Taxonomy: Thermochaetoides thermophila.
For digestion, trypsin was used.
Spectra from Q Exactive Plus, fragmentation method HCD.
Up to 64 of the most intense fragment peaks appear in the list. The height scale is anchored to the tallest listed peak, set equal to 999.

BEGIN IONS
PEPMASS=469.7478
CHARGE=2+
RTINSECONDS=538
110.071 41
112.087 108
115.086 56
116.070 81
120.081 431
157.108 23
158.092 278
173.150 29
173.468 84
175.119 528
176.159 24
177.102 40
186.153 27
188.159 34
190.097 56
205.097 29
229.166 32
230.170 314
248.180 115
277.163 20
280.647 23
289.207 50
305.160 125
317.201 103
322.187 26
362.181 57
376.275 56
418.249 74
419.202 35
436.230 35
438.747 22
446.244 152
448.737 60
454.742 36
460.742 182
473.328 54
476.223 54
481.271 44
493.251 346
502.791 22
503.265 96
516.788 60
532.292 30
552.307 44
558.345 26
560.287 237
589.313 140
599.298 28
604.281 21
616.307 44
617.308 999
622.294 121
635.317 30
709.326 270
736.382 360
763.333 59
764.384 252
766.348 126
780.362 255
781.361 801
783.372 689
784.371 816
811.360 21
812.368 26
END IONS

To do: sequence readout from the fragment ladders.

The precursor ion at m/z 469.7478 carries charge 2+, so its neutral mass is 937.481 Da.

The y series goes from the C-terminus, and its starting value is water plus a proton (19.018):
y1 175.119: +156.101 = R
y2 322.187: +147.068 = F
y 436.230: +114.043 = possibly N, or G + G
y 493.251: +57.021 = G
y 622.294: +129.043 = E
The whole peptide (MH+) lies 316.19 above the last y ion, matching S with the terminal +229.16

We read the b series from the N-terminus, starting from a proton (1.007):
b1 317.201: +316.194 = S with the terminal +229.16
b2 446.244: +129.043 = E
b3 503.265: +57.021 = G
b4 560.287: +57.022 = G
b5 617.308: +57.021 = G
What is left from the last b ion to MH+ less water: 303.17 = maybe F + R; order not shown

So the match is [TMT6plex]-SEGGGFR, and its mass works out to 937.482 Da.

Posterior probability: 0.99
Ion assignments:
- 617.308: b5
- 175.119: y1
- 120.081: Imm-F
- 493.251: y5
- 230.170: whole tag
- 158.092: y1-NH3
- 560.287: b4
- 460.742: parent-H2O++
- 446.244: b2
- 589.313: a5
- 305.160: y2-NH3
- 622.294: y6
- 112.087: Imm-R-NH3
- 317.201: b1
- 503.265: b3
- 418.249: a2
- 362.181: y3-NH3
- 476.223: y5-NH3
- 289.207: a1
- 177.102: internal GF-CO
- 436.230: y4
- 419.202: y4-NH3
- 532.292: a4
- 205.097: internal GF
- 599.298: b5-H2O
- 322.187: y2
- 157.108: y1-H2O
- 604.281: y6-H2O